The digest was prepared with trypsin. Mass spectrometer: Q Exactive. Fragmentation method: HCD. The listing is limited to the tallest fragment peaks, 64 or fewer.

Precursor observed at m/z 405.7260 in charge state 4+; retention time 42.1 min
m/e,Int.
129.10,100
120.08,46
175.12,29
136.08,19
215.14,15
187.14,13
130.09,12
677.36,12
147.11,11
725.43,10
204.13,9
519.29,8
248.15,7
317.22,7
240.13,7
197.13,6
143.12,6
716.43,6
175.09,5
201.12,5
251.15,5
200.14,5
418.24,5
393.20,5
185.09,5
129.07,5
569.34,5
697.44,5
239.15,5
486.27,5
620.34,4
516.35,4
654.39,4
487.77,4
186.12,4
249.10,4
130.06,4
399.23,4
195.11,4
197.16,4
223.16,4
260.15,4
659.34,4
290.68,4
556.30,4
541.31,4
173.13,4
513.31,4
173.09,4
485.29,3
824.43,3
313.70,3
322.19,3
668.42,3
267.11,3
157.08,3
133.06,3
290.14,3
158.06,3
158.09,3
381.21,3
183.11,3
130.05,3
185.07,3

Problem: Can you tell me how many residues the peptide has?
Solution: 15 residues.

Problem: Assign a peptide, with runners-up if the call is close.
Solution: AGVVRELAFGTTKDR - almost certain, 99%

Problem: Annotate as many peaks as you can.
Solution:
120.08 Imm-F
129.07 b2
158.09 y1-NH3
175.12 y1
200.14 a3
260.15 y4(2+)
290.14 y2
418.24 y3
519.29 y4
620.34 y5
659.34 y6-H2O
677.36 y6
697.44 a7
725.43 b7
824.43 y7

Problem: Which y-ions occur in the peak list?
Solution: y1, y2, y3, y4, y5, y6 and y7.